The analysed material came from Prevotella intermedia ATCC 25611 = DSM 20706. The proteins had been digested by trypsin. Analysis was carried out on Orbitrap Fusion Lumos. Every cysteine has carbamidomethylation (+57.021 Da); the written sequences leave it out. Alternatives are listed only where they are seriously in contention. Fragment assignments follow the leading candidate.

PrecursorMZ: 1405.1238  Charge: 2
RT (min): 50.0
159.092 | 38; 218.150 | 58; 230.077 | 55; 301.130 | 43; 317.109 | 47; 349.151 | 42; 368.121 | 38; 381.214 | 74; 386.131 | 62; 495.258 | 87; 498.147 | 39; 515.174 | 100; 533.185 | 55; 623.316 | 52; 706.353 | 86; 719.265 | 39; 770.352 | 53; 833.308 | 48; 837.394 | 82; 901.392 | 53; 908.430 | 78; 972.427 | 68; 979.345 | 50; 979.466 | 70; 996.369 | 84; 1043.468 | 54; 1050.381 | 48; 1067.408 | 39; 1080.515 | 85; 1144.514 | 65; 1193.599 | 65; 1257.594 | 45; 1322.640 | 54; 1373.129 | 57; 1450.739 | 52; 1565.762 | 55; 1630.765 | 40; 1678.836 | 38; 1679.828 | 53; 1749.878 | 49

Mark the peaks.
218.150: y2; 381.214: y3; 495.258: y4; 623.316: y5; 770.352: y6; 901.392: y7; 972.427: y8; 1043.468: y9; 1144.514: y10; 1257.594: y11; 230.077: b2; 317.109: b3; 533.185: b5; 719.265: b6; 833.308: b7; 996.369: b8; 1067.408: b9; 706.353: y6-CH4SO; 837.394: y7-CH4SO; 908.430: y8-CH4SO; 979.466: y9-CH4SO; 1080.515: y10-CH4SO; 1193.599: y11-CH4SO; 1322.640: y12-CH4SO; 1450.739: y13-CH4SO; 1565.762: y14-CH4SO; 1749.878: y16-CH4SO; 386.131: b4-H2O; 515.174: b5-H2O; 979.345: b8-NH3; 1050.381: b9-NH3; 1373.129: parent-CH4SO++; 301.130: internal WN; 349.151: internal NYA; 159.092: immonium W

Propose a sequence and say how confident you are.
1) DNSSEWNYALDKELTAAMM(ox)QNYAK (fairly confident, 95%)

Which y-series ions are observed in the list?
y2, y3, y4, y5, y6, y7, y8, y9, y10 and y11.